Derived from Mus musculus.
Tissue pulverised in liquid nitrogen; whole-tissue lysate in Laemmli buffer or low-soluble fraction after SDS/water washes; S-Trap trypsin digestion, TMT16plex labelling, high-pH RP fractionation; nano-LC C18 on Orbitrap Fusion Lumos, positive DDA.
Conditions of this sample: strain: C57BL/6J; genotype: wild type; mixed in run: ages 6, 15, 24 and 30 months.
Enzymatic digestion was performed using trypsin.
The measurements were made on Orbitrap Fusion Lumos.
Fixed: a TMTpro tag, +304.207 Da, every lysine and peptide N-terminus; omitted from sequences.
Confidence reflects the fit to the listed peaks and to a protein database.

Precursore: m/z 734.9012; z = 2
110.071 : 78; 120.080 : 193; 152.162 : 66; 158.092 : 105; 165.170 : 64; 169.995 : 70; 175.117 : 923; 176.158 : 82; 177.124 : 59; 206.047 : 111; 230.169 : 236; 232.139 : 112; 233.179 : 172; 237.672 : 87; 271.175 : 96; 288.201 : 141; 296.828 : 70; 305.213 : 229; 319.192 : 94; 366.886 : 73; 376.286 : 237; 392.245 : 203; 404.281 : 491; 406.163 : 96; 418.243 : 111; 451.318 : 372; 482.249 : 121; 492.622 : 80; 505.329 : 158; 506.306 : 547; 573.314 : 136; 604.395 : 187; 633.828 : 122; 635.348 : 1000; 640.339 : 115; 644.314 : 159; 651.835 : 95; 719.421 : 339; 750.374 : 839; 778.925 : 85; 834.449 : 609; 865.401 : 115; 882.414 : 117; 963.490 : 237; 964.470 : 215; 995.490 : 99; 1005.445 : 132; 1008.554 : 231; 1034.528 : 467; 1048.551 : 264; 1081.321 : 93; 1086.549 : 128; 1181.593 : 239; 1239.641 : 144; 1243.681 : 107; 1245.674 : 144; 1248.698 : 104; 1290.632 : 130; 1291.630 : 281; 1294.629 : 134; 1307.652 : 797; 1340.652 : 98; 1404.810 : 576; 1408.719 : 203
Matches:
* SLVDDEAFIR (almost certain, 99%)
Modifications: only the fixed ones; Theoretical neutral mass: 1467.7894 Da; Precursor error: -1.1 ppm; Share of listed intensity explained: 49%; Backbone bonds with an ion: 9 of 9; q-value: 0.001; From protein: Glycogen phosphorylase, brain form (Pygb, Q8CI94); Protein positions: 524-533; Species: Mus musculus; Neutral mass: 1467.788 Da; Cleavage: one end was not made by the enzyme
Peak annotations: 175.117: y1 | 288.201: y2 | 506.306: y4 | 635.348: y5 | 750.374: y6 | 865.401: y7 | 964.470: y8 | 392.245: b1 | 505.329: b2 | 604.395: b3 | 719.421: b4 | 834.449: b5 | 963.490: b6 | 1034.528: b7 | 1181.593: b8 | 158.092: y1-NH3 | 271.175: y2-NH3 | 418.243: y3-NH3 | 120.080: immonium F | 305.213: tag ion